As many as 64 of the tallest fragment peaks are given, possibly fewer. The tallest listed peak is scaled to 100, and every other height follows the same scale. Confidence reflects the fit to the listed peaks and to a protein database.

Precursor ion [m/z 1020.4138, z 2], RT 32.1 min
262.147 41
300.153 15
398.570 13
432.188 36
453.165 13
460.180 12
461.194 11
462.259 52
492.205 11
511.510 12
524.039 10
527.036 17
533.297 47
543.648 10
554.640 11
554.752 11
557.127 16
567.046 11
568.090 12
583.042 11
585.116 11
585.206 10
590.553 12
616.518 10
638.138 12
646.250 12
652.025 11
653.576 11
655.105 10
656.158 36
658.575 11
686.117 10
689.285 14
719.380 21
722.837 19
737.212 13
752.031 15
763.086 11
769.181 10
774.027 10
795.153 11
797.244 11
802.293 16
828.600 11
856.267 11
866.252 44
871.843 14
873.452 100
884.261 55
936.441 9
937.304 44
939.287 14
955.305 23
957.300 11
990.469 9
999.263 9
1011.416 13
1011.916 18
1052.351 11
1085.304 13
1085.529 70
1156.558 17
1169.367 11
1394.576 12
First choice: AEVC(+57.02)ADC(+47.98)SAPDPGWASISR
Conf.: high, 90%
Next best: -
Elemental formula: C82H126N24O33S2
From protein: ARF GTPase-activating protein GIT1 (Git1, Q9Z272)
Location: 8-26
Order not fixed by the main ion series: A1-V3, A5-D6, P12-G13, S16-I17, S18-R19
Fragment assignments:
262.147,y2 +SR
462.259,y4 +SI
533.297,y5 +A
719.380,y6 +W
873.452,y8 +PG
1085.529,y10 +PD
1156.558,y11 +A
1394.576,y13 +C(+47.98)S
300.153,b3 +AEV
460.180,b4 +C(+57.02)
646.250,b6 +AD
797.244,b7 +C(+47.98)
884.261,b8 +S
955.305,b9 +A
1052.351,b10 +P
689.285,y13-17^2
866.252,b8-18
937.304,b9-18
432.188,a4
856.267,a8
1011.416,precursor-18^2
1011.916,precursor-17^2

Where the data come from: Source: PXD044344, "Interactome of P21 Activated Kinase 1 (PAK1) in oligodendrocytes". Taxonomy: Rattus norvegicus. Recorded for this sample: material: primary oligodendrocyte culture cells; treatment: anti-PAK1 immunoprecipitation; time: 4 days in vitro; extract: PAK1 immunoprecipitate, in-gel trypsin digest. The enzyme used for digestion was trypsin. Acquisition instrument: timsTOF Pro.